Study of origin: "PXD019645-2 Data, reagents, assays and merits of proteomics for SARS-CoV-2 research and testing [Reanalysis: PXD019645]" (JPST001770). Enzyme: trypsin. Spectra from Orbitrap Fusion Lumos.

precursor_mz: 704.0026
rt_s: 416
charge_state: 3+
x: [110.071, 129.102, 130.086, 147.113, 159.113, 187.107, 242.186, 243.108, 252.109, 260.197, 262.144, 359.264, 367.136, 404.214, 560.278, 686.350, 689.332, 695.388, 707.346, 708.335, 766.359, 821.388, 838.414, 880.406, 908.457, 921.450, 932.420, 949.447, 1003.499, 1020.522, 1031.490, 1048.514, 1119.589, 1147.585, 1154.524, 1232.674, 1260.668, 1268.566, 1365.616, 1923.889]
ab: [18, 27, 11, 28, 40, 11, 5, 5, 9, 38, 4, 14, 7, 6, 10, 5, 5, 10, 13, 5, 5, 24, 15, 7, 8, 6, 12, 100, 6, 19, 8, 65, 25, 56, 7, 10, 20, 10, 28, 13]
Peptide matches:
  SVSNGTAKPATSENFDEDLK: 90%
PTMs: none
Calculated monoisotopic mass: 2108.9862 Da
Share of listed intensity explained: 31%
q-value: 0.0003
Residues the ladder does not order: S1-V2, S3-K8, A10-E13, F15-D18
Annotated peaks: 129.10 = y1-H2O, 130.09 = y1-NH3, 147.11 = y1, 159.11 = a2, 187.11 = b2, 242.19 = y2-H2O, 260.20 = y2, 766.36 = y6, 880.41 = y7, 1268.57 = y11, 1365.62 = y12, 1923.89 = y18